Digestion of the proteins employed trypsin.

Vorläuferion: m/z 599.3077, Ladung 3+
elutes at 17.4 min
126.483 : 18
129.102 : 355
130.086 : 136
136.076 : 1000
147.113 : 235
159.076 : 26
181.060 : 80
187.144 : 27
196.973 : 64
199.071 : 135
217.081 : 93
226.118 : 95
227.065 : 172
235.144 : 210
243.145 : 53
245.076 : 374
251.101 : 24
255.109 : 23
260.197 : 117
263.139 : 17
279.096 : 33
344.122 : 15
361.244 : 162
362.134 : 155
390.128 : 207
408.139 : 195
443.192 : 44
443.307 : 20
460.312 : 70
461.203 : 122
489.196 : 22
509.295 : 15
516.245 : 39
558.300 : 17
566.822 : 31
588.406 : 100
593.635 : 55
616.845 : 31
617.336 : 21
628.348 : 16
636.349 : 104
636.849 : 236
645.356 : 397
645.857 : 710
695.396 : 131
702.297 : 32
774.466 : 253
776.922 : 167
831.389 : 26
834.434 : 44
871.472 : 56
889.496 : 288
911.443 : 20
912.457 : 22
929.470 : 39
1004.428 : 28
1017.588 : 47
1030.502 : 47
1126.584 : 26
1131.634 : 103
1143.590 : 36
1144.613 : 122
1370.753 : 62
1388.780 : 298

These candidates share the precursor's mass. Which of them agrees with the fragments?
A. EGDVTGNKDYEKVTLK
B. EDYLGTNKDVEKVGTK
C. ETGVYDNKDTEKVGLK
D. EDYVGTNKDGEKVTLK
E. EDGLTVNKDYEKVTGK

Answer: D (EDYVGTNKDGEKVTLK). Counting the matched b and y ions gives 5 for A, 4 for B, 7 for C, 15 for D and 2 for E.

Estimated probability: 99%
Ion assignments: 136.076 is imm. Y; 645.356 is y12^2; 245.076 is b2; 129.102 is y1-H2O; 1388.780 is y13; 889.496 is y8; 774.466 is y7; 636.849 is y12-NH3^2; 147.113 is y1; 235.144 is int YV-CO; 390.128 is b3-H2O; 408.139 is b3; 227.065 is b2-H2O; 361.244 is y3; 130.086 is y1-NH3; 260.197 is y2; 636.349 is y12-H2O^2; 1131.634 is y10; 588.406 is y5; 217.081 is a2; 460.312 is y4; 1370.753 is y13-H2O; 593.635 is precursor-NH3^3; 243.145 is int NK; 1017.588 is y9; 279.096 is int DY; 616.845 is y11^2; 1004.428 is b9-H2O; 159.076 is int GT; 251.101 is int DY-CO; 489.196 is b4-H2O; 263.139 is int YV; 509.295 is y9^2